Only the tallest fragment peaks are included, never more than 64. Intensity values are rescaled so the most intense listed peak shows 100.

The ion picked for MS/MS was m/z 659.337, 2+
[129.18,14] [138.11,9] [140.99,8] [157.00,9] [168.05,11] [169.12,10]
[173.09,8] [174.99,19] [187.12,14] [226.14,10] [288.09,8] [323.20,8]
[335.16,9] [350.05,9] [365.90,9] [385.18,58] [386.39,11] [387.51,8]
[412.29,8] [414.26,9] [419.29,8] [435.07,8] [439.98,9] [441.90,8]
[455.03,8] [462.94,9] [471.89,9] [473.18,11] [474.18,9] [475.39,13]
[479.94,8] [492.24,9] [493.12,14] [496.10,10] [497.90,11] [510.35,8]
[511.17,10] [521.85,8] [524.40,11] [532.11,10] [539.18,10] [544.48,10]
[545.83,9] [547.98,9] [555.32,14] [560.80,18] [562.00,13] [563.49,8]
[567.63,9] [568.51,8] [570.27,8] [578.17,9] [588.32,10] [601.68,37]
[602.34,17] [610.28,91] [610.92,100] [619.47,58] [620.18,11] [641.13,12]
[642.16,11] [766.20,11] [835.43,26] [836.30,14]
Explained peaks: y1 = 174.99, y2 = 288.09, b5 = 555.32, b7 = 766.20, y1-H2O = 157.00, a1 = 129.18, a4 = 414.26, y3 or b3 = 385.18, y8-H3PO4 or b8-H3PO4 = 835.43, precursor-H3PO4++ = 610.28
Peptide: RLDGLPNS(+79.97)PIR, 0.99
Calculated monoisotopic mass: 1316.6602 Da
Protein match: ATR-interacting protein (Atrip, Q8BMG1)
Position in protein: 90-100
Observed mass: 1316.659 Da
Order taken from the database: R1-L5, P6-N7, S8-P9

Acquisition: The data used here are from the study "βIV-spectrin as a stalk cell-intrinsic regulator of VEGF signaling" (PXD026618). The sample originates from Mus musculus. Sample conditions: material: endothelial cells; extract: phosphopeptide enrichment, Fe-NTA. Measurements were performed with Orbitrap Fusion Lumos as the instrument. The fragment scans are low resolution (about ±0.5 m/z).